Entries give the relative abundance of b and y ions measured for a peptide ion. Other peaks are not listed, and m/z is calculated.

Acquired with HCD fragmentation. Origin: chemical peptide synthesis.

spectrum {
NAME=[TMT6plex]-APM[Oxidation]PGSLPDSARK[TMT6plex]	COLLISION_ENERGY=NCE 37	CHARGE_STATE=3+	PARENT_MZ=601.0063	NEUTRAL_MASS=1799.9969
m/z	int	ion
301.207	71.0	b1
302.211	9.0	y3^2+
345.727	100.0	y4^2+
376.276	13.0	y1
398.260	3.0	b2
403.240	1.0	y5^2+
451.766	14.0	y6^2+
508.309	6.0	y7^2+
545.295	14.0	b3
551.825	4.0	y8^2+
580.335	76.0	y9^2+
628.862	77.0	y10^2+
702.379	2.0	y11^2+
750.906	17.0	y12^2+
786.402	5.0	b6
805.473	2.0	y5
899.486	3.0	b7
902.526	17.0	y6
1015.610	2.0	y7
1102.642	2.0	y8
1111.566	2.0	b9
1159.663	2.0	y9
1256.716	11.0	y10
}

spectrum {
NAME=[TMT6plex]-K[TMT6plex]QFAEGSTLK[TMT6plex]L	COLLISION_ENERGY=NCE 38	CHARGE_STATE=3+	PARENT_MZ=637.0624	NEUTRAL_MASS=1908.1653
m/z	int	ion
294.218	20.0	b1^2+
358.247	54.0	b2^2+
431.781	80.0	b3^2+
467.300	53.0	b4^2+
489.360	48.0	y2
531.821	100.0	b5^2+
560.332	36.0	b6^2+
587.428	8.0	b1
602.444	29.0	y3
603.848	49.0	b7^2+
654.372	56.0	b8^2+
703.492	18.0	y4
710.914	33.0	b9^2+
715.487	8.0	b2
790.524	20.0	y5
847.545	57.0	y6
976.588	32.0	y7
1047.625	25.0	y8
1062.635	10.0	b5
1119.656	12.0	b6
1194.693	8.0	y9
1206.688	8.0	b7
1307.736	6.0	b8
1322.752	10.0	y10
1420.820	5.0	b9
}

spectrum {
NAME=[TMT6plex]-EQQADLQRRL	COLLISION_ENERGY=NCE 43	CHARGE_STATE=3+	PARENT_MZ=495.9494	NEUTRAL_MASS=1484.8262
m/z	int	ion
132.102	5.0	y1
222.656	2.0	y3^2+
286.685	100.0	y4^2+
288.203	13.0	y2
343.227	69.0	y5^2+
359.213	50.0	b1
436.259	2.0	y7^2+
487.271	64.0	b2
500.288	2.0	y8^2+
564.318	6.0	y9^2+
599.823	5.0	b8^2+
615.330	21.0	b3
685.447	4.0	y5
686.367	4.0	b4
801.394	22.0	b5
871.511	1.0	y7
}

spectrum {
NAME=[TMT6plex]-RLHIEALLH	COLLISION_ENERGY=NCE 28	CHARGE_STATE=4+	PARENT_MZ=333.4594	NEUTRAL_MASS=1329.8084
m/z	int	ion
156.077	60.0	y1
193.639	4.0	b1^2+
212.810	6.0	b3^3+
250.181	2.0	b2^2+
269.161	22.0	y2
293.518	4.0	b5^3+
318.711	100.0	b3^2+
375.253	14.0	b4^2+
382.245	6.0	y3
386.271	2.0	b1
439.774	38.0	b5^2+
453.282	11.0	y4
475.293	22.0	b6^2+
499.355	7.0	b2
531.835	4.0	b7^2+
582.325	5.0	y5
636.414	9.0	b3
}

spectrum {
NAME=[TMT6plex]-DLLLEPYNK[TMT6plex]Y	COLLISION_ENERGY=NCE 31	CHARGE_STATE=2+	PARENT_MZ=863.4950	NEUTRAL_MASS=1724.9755
m/z	int	ion
345.197	22.0	b1
458.281	26.0	b2
539.339	8.0	y2
571.365	44.0	b3
653.382	11.0	y3
684.449	36.0	b4
772.958	15.0	b9^2+
813.492	71.0	b5
816.445	5.0	y4
910.545	3.0	b6
913.498	100.0	y5
1042.541	28.0	y6
1073.608	3.0	b7
1155.625	22.0	y7
1187.651	3.0	b8
1268.709	12.0	y8
1381.793	9.0	y9
}

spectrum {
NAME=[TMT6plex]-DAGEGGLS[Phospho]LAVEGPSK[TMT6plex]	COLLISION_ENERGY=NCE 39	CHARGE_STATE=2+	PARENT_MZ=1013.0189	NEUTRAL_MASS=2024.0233
m/z	int	ion
345.197	72.0	b1
376.276	74.0	y1
416.234	25.0	b2
463.308	8.0	y2
473.256	19.0	b3
560.361	44.0	y3
602.298	44.0	b4
617.382	100.0	y4
659.320	23.0	b5
716.341	38.0	b6
746.425	40.0	y5
829.425	19.0	b7
845.493	25.0	y6
}

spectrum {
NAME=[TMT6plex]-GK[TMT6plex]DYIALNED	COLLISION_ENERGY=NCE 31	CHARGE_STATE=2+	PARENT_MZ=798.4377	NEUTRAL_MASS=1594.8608
m/z	int	ion
263.087	3.0	y2
377.130	8.0	y3
490.214	3.0	y4
518.316	44.0	b5^2+
553.834	100.0	b6^2+
561.251	2.0	y5
610.376	66.0	b7^2+
644.450	1.0	b2
667.398	68.0	b8^2+
731.919	52.0	b9^2+
759.477	14.0	b3
837.399	2.0	y7
922.540	5.0	b4
1035.624	9.0	b5
1106.661	10.0	b6
1219.745	5.0	b7
1333.788	1.0	b8
}

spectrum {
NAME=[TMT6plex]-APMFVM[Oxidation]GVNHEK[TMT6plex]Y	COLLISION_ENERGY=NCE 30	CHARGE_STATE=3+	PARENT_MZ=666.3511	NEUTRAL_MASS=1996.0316
m/z	int	ion
182.081	3.0	y1
301.207	66.0	b1
398.260	3.0	b2
403.224	60.0	y4^2+
460.245	45.0	y5^2+
509.780	9.0	y6^2+
529.301	45.0	b3
538.290	29.0	y7^2+
539.339	75.0	y2
611.808	15.0	y8^2+
661.342	39.0	y9^2+
665.336	17.0	b10^2+
668.382	91.0	y3
676.369	100.0	b4
729.857	11.0	b11^2+
734.876	4.0	y10^2+
775.437	62.0	b5
805.441	45.0	y4
848.923	14.0	y12^2+
919.484	47.0	y5
922.473	13.0	b6
979.494	16.0	b7
1018.552	3.0	y6
1075.573	14.0	y7
1078.563	7.0	b8
1192.606	7.0	b9
1222.609	3.0	y8
}

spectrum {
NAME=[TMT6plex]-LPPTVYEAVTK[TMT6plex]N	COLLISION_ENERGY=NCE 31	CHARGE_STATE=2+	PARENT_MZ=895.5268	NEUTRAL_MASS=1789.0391
m/z	int	ion
343.254	69.0	b1
440.307	5.0	b2
490.319	3.0	y2
591.366	8.0	y3
638.407	2.0	b4
675.877	1.0	y10^2+
690.435	3.0	y4
724.403	100.0	y11^2+
737.476	3.0	b5
761.472	6.0	y5
829.500	10.0	b11^2+
890.514	4.0	y6
900.539	2.0	b6
1029.582	1.0	b7
1053.578	5.0	y7
1152.646	2.0	y8
1350.747	3.0	y10
1447.799	21.0	y11
}

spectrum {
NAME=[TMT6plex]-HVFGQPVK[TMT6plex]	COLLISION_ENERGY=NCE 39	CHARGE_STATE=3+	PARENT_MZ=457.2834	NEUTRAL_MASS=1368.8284
m/z	int	ion
184.118	4.0	b1^2+
233.652	4.0	b2^2+
286.702	13.0	y3^2+
307.187	5.0	b3^2+
335.697	5.0	b4^2+
367.229	100.0	b1
376.276	79.0	y1
399.727	2.0	b5^2+
466.298	60.0	b2
475.344	38.0	y2
572.397	55.0	y3
613.366	11.0	b3
670.387	14.0	b4
757.477	1.0	y5
798.446	5.0	b5
}